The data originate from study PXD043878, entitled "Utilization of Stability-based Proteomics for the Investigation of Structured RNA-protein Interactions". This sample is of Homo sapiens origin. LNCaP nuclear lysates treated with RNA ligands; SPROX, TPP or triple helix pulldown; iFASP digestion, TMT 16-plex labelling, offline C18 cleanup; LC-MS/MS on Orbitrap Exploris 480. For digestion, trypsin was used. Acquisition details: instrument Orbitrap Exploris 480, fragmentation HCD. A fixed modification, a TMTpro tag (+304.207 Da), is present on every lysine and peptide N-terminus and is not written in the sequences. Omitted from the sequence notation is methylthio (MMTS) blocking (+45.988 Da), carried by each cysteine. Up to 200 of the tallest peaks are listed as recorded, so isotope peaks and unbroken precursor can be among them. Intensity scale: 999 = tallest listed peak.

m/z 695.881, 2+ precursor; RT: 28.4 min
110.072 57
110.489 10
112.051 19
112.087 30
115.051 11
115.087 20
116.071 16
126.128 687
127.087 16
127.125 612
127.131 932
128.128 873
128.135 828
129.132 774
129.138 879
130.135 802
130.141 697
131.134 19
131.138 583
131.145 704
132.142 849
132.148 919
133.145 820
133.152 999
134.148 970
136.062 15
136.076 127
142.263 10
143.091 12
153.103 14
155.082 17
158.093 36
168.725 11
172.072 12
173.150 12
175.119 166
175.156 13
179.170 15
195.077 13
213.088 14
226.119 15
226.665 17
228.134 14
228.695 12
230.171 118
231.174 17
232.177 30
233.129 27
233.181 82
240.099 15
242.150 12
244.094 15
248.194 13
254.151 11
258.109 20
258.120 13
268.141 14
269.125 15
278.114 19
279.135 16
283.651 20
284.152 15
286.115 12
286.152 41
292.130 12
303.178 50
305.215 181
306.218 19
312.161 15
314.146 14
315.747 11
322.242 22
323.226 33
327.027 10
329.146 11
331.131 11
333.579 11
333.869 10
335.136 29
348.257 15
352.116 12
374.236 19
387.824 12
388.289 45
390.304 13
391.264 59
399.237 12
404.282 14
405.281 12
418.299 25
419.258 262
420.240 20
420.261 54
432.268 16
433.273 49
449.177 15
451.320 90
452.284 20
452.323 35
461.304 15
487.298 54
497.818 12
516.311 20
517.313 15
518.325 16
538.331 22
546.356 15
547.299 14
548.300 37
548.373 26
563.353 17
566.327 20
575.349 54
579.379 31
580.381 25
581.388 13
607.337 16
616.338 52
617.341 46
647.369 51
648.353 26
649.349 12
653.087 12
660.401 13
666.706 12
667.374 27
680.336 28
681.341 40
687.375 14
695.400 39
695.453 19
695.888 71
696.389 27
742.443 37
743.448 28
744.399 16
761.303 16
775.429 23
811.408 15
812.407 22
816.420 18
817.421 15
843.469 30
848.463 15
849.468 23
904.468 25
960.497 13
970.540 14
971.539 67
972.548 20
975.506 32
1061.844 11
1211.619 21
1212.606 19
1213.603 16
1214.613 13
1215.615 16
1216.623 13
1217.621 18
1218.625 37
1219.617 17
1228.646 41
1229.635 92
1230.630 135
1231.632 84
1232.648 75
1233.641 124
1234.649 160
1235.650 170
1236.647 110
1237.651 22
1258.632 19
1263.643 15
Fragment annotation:
| m/z | ion |
|---|---|
| 175.119 | y1+ +R |
| 303.178 | y2+ +Q |
| 487.298 | y4+ +AL |
| 616.338 | y5+ +E |
| 744.399 | y6+ +Q |
| 843.469 | y7+ +V |
| 419.258 | b1+ +N |
| 548.300 | b2+ +E |
| 647.369 | b3+ +V |
| 775.429 | b4+ +Q |
| 904.468 | b5+ +E |
| 975.506 | b6+ +A |
| 158.093 | y1-NH3+ |
| 286.152 | y2-NH3+ |
| 399.237 | y3-NH3+ |
| 391.264 | a1+ |
| 687.375 | precursor-NH3++ |
| 695.888 | precursor++ |
| 329.146 | internal-QEA |
| 112.087 | imm(R-NH3) |
| 305.215 | whole tag |
| 126.128 | reporter ion |
| 127.125 | reporter ion |
| 127.131 | reporter ion |
| 128.128 | reporter ion |
| 128.135 | reporter ion |
| 129.132 | reporter ion |
| 129.138 | reporter ion |
| 130.135 | reporter ion |
| 130.141 | reporter ion |
| 131.134 | reporter ion |
| 131.138 | reporter ion |
| 131.145 | reporter ion |
| 132.142 | reporter ion |
| 132.148 | reporter ion |
| 133.145 | reporter ion |
| 133.152 | reporter ion |
| 134.148 | reporter ion |
| 306.218 | whole tag isotope |
| 420.261 | b1+ isotope |
| 696.389 | precursor++ isotope |
Top candidate: NEVQEALQR
Confidence: 99%
PTMs: only the fixed ones
Elemental formula: C52[13C]7H100N16[15N]2O20
Monoisotopic mass: 1389.7537 Da
Share of listed intensity explained: 79%
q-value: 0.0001
From protein: Nucleoprotein TPR (TPR, P12270)
Position in protein: 1045-1053
Organism: Homo sapiens
Observed mass: 1389.747 Da
Cleavage: one end was not made by the enzyme